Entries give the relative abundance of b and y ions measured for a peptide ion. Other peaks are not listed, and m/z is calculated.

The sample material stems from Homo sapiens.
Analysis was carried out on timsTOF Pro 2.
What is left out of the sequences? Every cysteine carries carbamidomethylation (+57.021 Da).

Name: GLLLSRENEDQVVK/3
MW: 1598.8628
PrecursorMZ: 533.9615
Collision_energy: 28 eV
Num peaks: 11
246.181 33 y2
473.308 33 y4
558.786 26 y9^2
588.335 25 y5
602.302 93 y10^2
658.844 86 y11^2
715.386 100 y12^2
717.378 10 y6
727.386 33 b13^2
769.457 22 b7
960.463 5 y8

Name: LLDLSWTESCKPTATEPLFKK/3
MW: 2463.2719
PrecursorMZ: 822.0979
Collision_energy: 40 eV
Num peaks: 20
227.175 59 b2
342.202 21 b3
422.276 41 y3
455.286 46 b4
542.318 89 b5
566.324 52 y10^2
632.413 48 y5
728.398 12 b6
753.903 38 y13^2
818.424 87 y14^2
868.948 39 y15^2
958.488 47 b8
961.988 49 y16^2
1005.504 80 y17^2
1034.588 21 y9
1062.046 38 y18^2
1119.559 100 y19^2
1131.641 18 y10
1176.101 40 y20^2
1430.698 13 b12

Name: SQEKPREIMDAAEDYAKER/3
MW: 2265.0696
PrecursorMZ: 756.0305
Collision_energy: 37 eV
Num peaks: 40
304.162 27 y2
333.682 69 y5^2
345.140 74 b3
391.196 63 y6^2
428.220 60 b7^2
432.257 56 y3
473.235 41 b4
484.762 32 b8^2
491.235 48 y8^2
503.294 100 y4
526.754 57 y9^2
550.282 52 b9^2
584.267 55 y10^2
607.795 54 b10^2
643.314 61 b11^2
649.788 50 y11^2
666.357 29 y5
678.832 12 b12^2
743.354 20 b13^2
770.851 55 y13^2
781.384 53 y6
800.867 52 b14^2
855.432 16 b7
882.399 25 b15^2
897.428 47 y15^2
910.427 78 y7
961.475 52 y16^2
968.516 62 b8
981.464 50 y8
981.965 28 b17^2
1025.997 82 y17^2
1046.486 63 b18^2
1052.501 20 y9
1090.026 27 y18^2
1099.556 29 b9
1167.528 25 y10
1214.583 4 b10
1285.620 9 b11
1298.568 19 y11
1485.700 41 b13

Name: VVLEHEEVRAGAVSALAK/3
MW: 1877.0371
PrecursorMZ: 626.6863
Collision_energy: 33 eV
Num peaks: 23
312.228 15 b3
402.271 52 y4
441.271 53 b4
489.303 72 y5
521.822 88 y11^2
586.343 70 y12^2
588.372 45 y6
645.844 52 b12^2
650.865 60 y13^2
659.409 56 y7
695.378 55 b13^2
716.430 36 y8
719.394 47 y14^2
738.894 68 b14^2
774.412 76 b15^2
783.915 100 y15^2
787.467 63 y9
830.954 35 b16^2
836.415 51 b7
840.457 85 y16^2
866.473 46 b17^2
889.992 39 y17^2
1171.679 25 y12

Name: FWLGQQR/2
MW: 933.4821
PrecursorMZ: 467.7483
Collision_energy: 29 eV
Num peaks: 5
334.155 27 b2
431.236 33 y3
488.258 51 y4
601.342 100 y5
787.421 41 y6